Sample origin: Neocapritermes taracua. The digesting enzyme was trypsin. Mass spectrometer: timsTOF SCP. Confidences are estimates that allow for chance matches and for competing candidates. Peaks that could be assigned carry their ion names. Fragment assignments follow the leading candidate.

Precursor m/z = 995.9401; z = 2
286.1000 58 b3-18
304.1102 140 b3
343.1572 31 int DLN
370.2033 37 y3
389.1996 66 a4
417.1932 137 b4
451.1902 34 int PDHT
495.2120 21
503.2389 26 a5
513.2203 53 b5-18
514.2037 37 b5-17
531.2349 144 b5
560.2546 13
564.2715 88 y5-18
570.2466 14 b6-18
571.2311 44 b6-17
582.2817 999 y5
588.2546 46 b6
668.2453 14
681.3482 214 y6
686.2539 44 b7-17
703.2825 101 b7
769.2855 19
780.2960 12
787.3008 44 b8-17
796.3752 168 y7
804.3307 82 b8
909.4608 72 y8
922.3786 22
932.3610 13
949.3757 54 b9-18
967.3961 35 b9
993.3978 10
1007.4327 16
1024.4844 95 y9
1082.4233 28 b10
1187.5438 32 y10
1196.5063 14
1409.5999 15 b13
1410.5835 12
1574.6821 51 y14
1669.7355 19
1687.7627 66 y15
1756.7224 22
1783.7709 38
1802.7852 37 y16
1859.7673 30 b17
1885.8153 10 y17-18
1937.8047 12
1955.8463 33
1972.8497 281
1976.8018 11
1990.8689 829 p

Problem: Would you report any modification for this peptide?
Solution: Modifications to report: none.

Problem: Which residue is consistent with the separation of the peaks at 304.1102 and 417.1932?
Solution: The interval measures 113.0830 and matches leucine or isoleucine (L/I), residue mass 113.0841.

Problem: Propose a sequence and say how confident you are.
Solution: STDLNGDTYDLDVPDHTL
P(correct): 0.99
Alternative assignments: none